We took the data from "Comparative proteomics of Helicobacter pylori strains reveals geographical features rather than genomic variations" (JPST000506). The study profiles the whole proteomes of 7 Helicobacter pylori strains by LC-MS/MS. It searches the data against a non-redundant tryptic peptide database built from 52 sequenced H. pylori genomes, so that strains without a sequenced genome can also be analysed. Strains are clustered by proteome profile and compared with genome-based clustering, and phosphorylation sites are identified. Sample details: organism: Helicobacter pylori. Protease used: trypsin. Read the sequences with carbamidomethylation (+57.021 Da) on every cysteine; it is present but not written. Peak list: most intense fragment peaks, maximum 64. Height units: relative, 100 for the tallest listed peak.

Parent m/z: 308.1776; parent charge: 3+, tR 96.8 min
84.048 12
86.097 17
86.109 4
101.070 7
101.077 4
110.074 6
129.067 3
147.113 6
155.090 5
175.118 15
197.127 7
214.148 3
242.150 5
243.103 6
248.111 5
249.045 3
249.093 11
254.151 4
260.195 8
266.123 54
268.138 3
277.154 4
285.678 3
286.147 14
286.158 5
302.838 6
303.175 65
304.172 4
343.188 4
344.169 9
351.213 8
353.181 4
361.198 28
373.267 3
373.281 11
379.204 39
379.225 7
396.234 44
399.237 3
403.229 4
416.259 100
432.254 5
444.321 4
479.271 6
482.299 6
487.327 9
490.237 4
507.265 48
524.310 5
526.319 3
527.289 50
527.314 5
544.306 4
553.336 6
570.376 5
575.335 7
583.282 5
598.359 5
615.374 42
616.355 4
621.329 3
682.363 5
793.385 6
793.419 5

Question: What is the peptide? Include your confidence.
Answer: HQLQLQR
Assignment confidence: high, 98%

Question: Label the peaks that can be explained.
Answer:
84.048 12 ?
86.097 17 imm(L/I)
86.109 4 ?
101.070 7 imm(Q)
101.077 4 ?
110.074 6 ?
129.067 3 ?
147.113 6 ?
155.090 5 ?
175.118 15 y1
197.127 7 ?
214.148 3 ?
242.150 5 int. QL
243.103 6 ?
248.111 5 b2-H2O
249.045 3 ?
249.093 11 ?
254.151 4 ?
260.195 8 ?
266.123 54 b2
268.138 3 ?
277.154 4 ?
285.678 3 ?
286.147 14 y2-NH3
286.158 5 ?
302.838 6 ?
303.175 65 y2
304.172 4 ?
343.188 4 ?
344.169 9 ?
351.213 8 a3
353.181 4 ?
361.198 28 b3-H2O
373.267 3 ?
373.281 11 ?
379.204 39 b3
379.225 7 ?
396.234 44 ?
399.237 3 y3-NH3
403.229 4 ?
416.259 100 y3
432.254 5 ?
444.321 4 ?
479.271 6 a4
482.299 6 ?
487.327 9 ?
490.237 4 b4-NH3
507.265 48 b4
524.310 5 ?
526.319 3 ?
527.289 50 y4-NH3
527.314 5 ?
544.306 4 ?
553.336 6 ?
570.376 5 ?
575.335 7 ?
583.282 5 ?
598.359 5 ?
615.374 42 ?
616.355 4 ?
621.329 3 ?
682.363 5 ?
793.385 6 ?
793.419 5 ?